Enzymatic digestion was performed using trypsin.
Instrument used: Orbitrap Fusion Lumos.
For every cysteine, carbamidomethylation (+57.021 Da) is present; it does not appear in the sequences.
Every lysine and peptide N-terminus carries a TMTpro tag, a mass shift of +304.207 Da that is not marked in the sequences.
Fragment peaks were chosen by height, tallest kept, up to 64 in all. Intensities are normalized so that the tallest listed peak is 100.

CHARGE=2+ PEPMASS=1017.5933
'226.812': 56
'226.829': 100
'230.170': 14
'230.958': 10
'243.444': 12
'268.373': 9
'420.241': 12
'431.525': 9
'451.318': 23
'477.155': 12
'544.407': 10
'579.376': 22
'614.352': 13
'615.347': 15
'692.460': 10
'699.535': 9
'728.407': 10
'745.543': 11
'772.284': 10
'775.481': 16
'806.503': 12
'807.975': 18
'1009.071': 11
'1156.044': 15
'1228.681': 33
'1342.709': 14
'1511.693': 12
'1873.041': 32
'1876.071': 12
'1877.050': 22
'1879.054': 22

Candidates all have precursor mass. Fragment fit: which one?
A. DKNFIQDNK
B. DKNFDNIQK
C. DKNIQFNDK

(B)
Matched ions (b and y): 3 for A, 9 for B and 3 for C.

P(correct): 0.99
Peak annotations: b1 = 420.241, y1 = 451.318, y2 = 579.376, y3 = 692.460, b7^2 = 728.407, y4 = 806.503, y8^2 = 807.975, p-NH3^2 = 1009.071, b5 = 1228.681, b6 = 1342.709